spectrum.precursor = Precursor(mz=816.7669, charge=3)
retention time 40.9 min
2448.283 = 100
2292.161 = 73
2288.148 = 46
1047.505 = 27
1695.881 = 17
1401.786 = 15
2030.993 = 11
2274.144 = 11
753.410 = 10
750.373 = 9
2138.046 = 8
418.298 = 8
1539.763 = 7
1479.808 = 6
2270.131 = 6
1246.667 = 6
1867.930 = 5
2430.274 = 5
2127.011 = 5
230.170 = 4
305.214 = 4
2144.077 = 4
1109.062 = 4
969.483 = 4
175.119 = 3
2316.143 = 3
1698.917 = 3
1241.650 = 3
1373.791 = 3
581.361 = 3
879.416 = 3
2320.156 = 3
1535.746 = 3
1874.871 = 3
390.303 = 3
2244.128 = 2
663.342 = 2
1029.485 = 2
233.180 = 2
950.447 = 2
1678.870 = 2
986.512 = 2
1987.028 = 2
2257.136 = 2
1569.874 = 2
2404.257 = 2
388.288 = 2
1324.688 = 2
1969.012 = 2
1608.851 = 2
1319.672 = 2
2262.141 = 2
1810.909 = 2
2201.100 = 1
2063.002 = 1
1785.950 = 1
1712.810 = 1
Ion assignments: 175.119 y1 +R, 663.342 y7, 750.373 y8 +S, 879.416 y9 +E, 950.447 y10 +A, 1047.505 y11 +P, 1479.808 y12 +K[+304.2071], 1608.851 y13 +E, 1695.881 y14 +S, 1810.909 y15 +D, 1867.930 y16 +G, 2030.993 y17 +Y, 418.298 b1 +[+304.2071]-L, 581.361 b2 +Y, 753.410 b4 +GD, 969.483 b6 +SE, 1401.786 b7 +K[+304.2071], 1569.874 b9 +PA, 1698.917 b10 +E, 1785.950 b11 +S, 1987.028 b14 +GGS, 1969.012 b14-H2O, 2257.136 b17-NH3, 390.303 a1, 1373.791 a7, 2448.283 parent, 305.214 whole tag
Rank 1: [+304.2071]-LYGDSEK[+304.2071]PAESGGSVTSR - very strong, 99%
Modifications: a TMTpro tag on the N-terminus and a TMTpro tag on K7
Formula: C92[13C]14H172N24[15N]4O37
Calculated monoisotopic mass: 2447.2789 Da
Precursor mass error: -0.0 ppm
Intensity explained: 54%
Bonds covered: 13 of 17
Protein: Glutamate decarboxylase 2 (Gad2, Q05683)
Organism: Rattus norvegicus
Order not fixed by the main ion series: G12-S14, V15-S17

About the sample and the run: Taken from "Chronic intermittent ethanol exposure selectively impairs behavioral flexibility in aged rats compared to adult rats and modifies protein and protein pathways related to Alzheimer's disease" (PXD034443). This one is from Rattus norvegicus. Sample details: material: hippocampus; time: young adult (8 weeks old at start); tmt mix: ethanol gavage and water gavage rats; fraction: 24. Digested with trypsin. Mass spectrometer: Q Exactive HF.